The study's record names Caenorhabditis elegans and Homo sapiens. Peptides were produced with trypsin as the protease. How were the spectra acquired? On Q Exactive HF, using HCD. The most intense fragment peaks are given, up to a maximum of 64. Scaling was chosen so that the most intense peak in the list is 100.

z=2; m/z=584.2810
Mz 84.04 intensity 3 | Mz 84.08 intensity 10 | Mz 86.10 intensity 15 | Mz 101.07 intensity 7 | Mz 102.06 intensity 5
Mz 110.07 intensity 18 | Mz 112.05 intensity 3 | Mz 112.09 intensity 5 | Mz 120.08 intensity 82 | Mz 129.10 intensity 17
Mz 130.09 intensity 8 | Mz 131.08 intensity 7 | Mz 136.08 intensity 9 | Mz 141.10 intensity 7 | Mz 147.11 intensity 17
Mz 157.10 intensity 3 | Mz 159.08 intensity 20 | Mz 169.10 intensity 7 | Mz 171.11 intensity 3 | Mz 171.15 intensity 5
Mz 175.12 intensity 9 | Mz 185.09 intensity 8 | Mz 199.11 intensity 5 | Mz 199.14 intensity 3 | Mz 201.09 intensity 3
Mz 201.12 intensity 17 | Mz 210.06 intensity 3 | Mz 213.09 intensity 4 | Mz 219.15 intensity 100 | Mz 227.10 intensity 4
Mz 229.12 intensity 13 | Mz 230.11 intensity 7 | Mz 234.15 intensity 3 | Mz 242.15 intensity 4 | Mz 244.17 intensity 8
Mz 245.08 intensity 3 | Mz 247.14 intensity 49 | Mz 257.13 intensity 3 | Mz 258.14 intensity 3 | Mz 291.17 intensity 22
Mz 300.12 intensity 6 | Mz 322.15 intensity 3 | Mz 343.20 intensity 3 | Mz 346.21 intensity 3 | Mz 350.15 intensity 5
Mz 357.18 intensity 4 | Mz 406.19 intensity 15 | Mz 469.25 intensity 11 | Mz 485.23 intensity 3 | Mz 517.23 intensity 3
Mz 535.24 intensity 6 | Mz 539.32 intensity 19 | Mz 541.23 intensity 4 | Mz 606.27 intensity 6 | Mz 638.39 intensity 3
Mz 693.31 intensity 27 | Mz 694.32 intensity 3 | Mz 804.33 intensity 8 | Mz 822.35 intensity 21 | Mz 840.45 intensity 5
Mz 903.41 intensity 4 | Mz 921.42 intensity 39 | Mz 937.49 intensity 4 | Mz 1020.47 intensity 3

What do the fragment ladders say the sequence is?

For the precursor at m/z 584.2810 in charge state 2+, the neutral mass is 1166.547 Da.

Beginning at water plus a proton (19.018), read the y ions from the C-terminus:
y1 147.11: +128.09 = K
y2 234.15: +87.04 = S
y3 291.17: +57.02 = G
y4 406.19: +115.02 = D
y5 535.24: +129.05 = E
y6 606.27: +71.03 = A
y7 693.31: +87.04 = S
y8 822.35: +129.04 = E
y9 921.42: +99.07 = V
y10 1020.47: +99.05 = V
From the last y ion to the intact peptide (MH+): 147.08 = F

Stepping through the b ions from the N-terminus, beginning from a proton (1.007):
b2 247.14: +246.13 = a gap that fits F + V (order open)
b3 346.21: +99.07 = V

Assigned peptide FVVESAEDGSK, theoretical mass 1166.546 Da.

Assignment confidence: near certain
Peak annotations: 84.04 imm(E-H2O); 84.08 imm(K-NH3); 102.06 imm(E); 120.08 imm(F); 129.10 y1-H2O; 130.09 y1-NH3; 131.08 int SA-CO; 147.11 y1; 159.08 int SA; 171.15 int VV-CO; 199.14 int VV; 201.09 int AE; 201.12 int VE-CO; 219.15 a2; 229.12 int VE; 234.15 y2; 245.08 int ED; 247.14 b2; 291.17 y3; 346.21 b3; 406.19 y4; 517.23 y5-H2O; 535.24 y5; 606.27 y6; 693.31 y7; 804.33 y8-H2O; 822.35 y8; 903.41 y9-H2O; 921.42 y9; 1020.47 y10